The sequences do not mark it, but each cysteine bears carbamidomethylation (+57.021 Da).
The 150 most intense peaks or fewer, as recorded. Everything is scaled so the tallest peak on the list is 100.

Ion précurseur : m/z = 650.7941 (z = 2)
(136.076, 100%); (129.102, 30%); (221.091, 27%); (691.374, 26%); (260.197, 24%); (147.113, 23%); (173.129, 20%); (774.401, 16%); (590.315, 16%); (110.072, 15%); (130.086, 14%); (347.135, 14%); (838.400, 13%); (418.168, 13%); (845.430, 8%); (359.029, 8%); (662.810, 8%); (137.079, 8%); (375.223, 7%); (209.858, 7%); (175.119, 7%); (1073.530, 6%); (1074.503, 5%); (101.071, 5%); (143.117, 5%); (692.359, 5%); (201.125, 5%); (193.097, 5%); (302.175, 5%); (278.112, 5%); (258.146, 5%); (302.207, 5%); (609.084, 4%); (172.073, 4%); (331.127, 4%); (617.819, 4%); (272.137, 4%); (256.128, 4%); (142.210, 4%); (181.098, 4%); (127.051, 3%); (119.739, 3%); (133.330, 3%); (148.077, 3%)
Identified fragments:
ion	m/z
y1 +K	147.113
y2 +L	260.197
y3 +D	375.223
y5 +SQ	590.315
y7 +M[+15.9949]T	838.400
b2 +YG	221.091
b3 +G	278.112
y1-H2O	129.102
y1-NH3	130.086
y7-CH4SO	774.401
y11-CH4SO	1073.530
a2	193.097
int(GN)	172.073
int(SQD)	331.127
immonium Q	101.071
immonium Y	136.076
immonium Y iso1	137.079
Best candidate: YGGNAM[+15.9949]TSQDLK
Confidence in the match: confident, 99%
Modified residues: oxidation on M6
Elemental formula: C53H85N15O21S
Calculated monoisotopic mass: 1299.5765 Da
Precursor mass error: -2.2 ppm
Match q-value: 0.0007
Protein: acetylglutamate kinase (PTTT1_LOCUS5746, A0A8J9S0A4)
Measured neutral mass: 1299.574 Da
Order taken from the database: Y1-G2, N4-A5, M6-T7, S8-Q9

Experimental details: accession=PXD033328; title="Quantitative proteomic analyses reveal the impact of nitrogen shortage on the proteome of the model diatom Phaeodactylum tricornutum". The sample analysed here came from Phaeodactylum tricornutum. Experimental condition: strain: Pt1 CCMP2561; material: cells; time: 7 days. Digested with trypsin. Spectra were recorded on Q Exactive HF using HCD fragmentation.